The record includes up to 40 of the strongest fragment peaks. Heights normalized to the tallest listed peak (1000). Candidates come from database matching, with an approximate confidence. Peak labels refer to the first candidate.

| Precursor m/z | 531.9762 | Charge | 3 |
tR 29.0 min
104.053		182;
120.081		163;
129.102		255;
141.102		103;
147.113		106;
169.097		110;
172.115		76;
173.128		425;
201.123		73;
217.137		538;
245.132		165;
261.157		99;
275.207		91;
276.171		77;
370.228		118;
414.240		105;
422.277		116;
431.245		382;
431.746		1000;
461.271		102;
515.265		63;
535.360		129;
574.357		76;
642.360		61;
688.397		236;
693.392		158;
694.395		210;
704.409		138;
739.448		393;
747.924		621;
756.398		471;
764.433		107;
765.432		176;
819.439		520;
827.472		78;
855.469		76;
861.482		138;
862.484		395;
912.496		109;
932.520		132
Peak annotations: 147.11 (y1), 275.21 (y2), 422.28 (y3), 535.36 (y4), 739.45 (y6), 370.23 (y6²⁺), 704.41 (y13²⁺), 747.92 (y14²⁺), 642.36 (b6), 756.40 (b8), 855.47 (b9), 912.50 (b10), 129.10 (y1-H2O), 169.10 (b2-H2O), 827.47 (a9), 120.08 (immonium F)
Best hit: VSDRLAGGVGFLFKK
How sure: 0.99
Chemical formula: C74H120N20O19; Share of listed intensity explained: 35%; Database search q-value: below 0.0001; Observed mass: 1592.907 Da
Another precursor seems to contribute: MLMNLSINK/2 at m/z 532.29, with 245.13 (b2), 261.16 (y2), 461.27 (y4), 574.36 (y5), 688.40 (y6), 819.44 (y7), 932.52 (y8)

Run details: The biological source of the sample is Akkermansia muciniphila ATCC BAA-835. Recorded for this sample: strain: MucT (ATCC BAA-835); material: cells; medium: basal medium; treatment: vehicle control; time: 21 h. Digestion of the proteins employed trypsin. Instrument: Orbitrap Exploris 480, HCD.